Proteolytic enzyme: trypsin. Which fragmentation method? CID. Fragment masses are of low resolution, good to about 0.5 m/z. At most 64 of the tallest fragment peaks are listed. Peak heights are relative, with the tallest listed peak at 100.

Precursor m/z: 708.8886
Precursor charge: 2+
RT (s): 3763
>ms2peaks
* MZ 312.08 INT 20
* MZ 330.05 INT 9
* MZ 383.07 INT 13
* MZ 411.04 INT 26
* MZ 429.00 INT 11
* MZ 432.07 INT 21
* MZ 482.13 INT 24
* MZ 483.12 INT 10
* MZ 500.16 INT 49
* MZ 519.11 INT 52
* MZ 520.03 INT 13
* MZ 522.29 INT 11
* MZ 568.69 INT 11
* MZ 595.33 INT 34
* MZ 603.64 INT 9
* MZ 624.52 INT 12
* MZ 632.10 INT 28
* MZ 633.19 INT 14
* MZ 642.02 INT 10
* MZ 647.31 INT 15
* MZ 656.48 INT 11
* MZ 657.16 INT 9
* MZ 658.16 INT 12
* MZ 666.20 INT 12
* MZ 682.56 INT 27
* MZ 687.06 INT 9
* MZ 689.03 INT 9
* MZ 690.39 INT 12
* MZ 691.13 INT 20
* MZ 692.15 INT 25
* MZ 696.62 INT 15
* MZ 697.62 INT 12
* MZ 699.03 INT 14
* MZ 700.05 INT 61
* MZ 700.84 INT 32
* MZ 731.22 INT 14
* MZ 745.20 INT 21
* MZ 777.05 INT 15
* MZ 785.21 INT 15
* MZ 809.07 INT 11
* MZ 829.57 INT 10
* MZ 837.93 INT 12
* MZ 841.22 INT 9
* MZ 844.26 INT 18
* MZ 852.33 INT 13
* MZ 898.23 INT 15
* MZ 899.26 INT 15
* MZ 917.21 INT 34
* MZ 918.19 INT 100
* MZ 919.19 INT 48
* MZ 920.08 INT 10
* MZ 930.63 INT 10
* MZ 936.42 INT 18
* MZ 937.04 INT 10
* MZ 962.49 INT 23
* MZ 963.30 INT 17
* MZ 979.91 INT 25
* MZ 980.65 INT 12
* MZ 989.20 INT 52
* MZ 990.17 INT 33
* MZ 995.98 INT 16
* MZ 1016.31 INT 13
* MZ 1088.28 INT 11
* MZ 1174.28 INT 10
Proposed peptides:
  IESAVGEVLSTVGR (high, 99%)
Mods: none
Precursor mass error: +0.5 ppm
Peak labels: 312.08 b3-H2O | 330.05 b3 | 383.07 b4-H2O | 432.07 y4 | 482.13 b5-H2O | 483.12 b5-H2O isotope | 500.16 b5 | 519.11 y5 | 520.03 y5 isotope | 632.10 y6 | 633.19 y6 isotope | 700.05 precursor-H2O²⁺ | 731.22 y7 | 785.21 b8 | 917.21 y9 | 1016.31 y10